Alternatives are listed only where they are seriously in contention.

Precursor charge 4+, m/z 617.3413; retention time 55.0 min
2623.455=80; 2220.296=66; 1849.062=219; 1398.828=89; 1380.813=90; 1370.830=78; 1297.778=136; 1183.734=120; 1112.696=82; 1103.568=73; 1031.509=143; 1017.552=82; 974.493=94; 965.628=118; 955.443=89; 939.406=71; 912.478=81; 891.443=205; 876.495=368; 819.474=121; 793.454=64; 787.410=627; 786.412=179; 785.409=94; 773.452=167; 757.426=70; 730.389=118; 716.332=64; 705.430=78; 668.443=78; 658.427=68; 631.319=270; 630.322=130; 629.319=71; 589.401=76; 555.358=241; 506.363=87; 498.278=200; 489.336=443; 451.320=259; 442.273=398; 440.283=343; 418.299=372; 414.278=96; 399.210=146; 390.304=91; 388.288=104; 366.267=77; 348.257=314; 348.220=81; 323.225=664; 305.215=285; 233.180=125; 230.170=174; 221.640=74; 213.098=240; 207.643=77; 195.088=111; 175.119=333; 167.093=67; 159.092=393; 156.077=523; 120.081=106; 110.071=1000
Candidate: [TMTpro]-IK[TMTpro]DFANTIPGHGGIM[Oxidation]DR
Conf.: 0.98
Formula: C96[13C]14H178N26[15N]4O31S
Theoretical neutral mass: 2465.3346 Da
Precursor error: +0.6 ppm
Explained intensity: 27%
Cleavages seen: 8 of 16
Measured neutral mass: 2465.336 Da
Fragment ions:
- 175.12: y1
- 955.44: y9
- 418.30: b1
- 965.63: b3
- 1112.70: b4
- 1183.73: b5
- 1297.78: b6
- 1398.83: b7
- 891.44: y9-CH4SO
- 1380.81: b7-H2O
- 390.30: a1
- 1370.83: a7
- 110.07: Imm-H
- 120.08: Imm-F
- 305.22: whole tag
Probably mixed in: [TMTpro]-LAQSNGWGVMVSHR [z=3] - y3 399.21, b2 489.34, y4 498.28, y5 629.32, y7 785.41

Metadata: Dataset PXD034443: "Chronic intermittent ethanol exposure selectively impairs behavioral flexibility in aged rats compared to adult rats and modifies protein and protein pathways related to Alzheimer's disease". The sample is from Rattus norvegicus. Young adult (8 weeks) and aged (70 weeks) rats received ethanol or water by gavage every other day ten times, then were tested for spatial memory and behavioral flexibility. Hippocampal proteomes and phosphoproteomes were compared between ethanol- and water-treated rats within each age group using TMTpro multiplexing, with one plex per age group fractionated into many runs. Sample conditions: material: hippocampus; time: aged (70 weeks old at start); tmt mix: ethanol gavage and water gavage rats; fraction: 13. The proteins had been digested by trypsin. Tandem mass spectra were obtained on Q Exactive HF.